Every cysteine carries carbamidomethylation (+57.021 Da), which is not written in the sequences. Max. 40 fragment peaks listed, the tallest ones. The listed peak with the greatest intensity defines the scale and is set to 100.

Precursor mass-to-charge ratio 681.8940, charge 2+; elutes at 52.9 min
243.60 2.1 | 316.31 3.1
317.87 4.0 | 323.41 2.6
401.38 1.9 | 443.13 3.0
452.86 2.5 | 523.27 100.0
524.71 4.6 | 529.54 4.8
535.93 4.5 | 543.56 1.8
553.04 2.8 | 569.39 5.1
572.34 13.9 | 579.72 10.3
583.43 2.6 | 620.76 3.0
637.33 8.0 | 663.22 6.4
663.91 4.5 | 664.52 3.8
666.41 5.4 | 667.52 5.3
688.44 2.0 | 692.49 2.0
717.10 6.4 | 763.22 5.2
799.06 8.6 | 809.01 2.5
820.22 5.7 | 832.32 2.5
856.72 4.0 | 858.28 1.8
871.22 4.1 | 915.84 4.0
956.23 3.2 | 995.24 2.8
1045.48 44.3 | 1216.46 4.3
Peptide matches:
1. GFIPGAGALTAFLK - 99%
Formula: C66H103N15O16; Matched intensity: 57%; Bond coverage: 6 of 13; Source protein: 4-nitrophenyl phosphatase (C8U37_112111, A0A2T5IJ70); Residues: 143-156; Organism: Trichococcus patagoniensis; Neutral mass: 1361.773 Da; Residues whose order the peaks leave open: G1-F2, P4-A6, A8-A11, F12-L13
Identified fragments: 763.22 [y7], 820.22 [y8 +G], 1045.48 [y11 +PGA], 523.27 [y11^2], 579.72 [y12^2 +I], 317.87 [b3 +GFI], 956.23 [b11], 1216.46 [b13 +FL]

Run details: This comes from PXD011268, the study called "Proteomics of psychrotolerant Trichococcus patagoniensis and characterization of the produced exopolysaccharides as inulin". The sample analysed here came from Trichococcus patagoniensis. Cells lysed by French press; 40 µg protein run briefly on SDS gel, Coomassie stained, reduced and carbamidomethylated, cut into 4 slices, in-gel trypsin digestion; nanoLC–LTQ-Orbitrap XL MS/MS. Sample details: strain: DSM 18806T; material: cells; treatment: growth at 30 °C; extract: French press lysate, in-gel tryptic digest; fraction: gel slice c. Digestion of the proteins employed trypsin. Precursor fragmentation: CID. Fragment masses are of low resolution, good to about 0.5 m/z.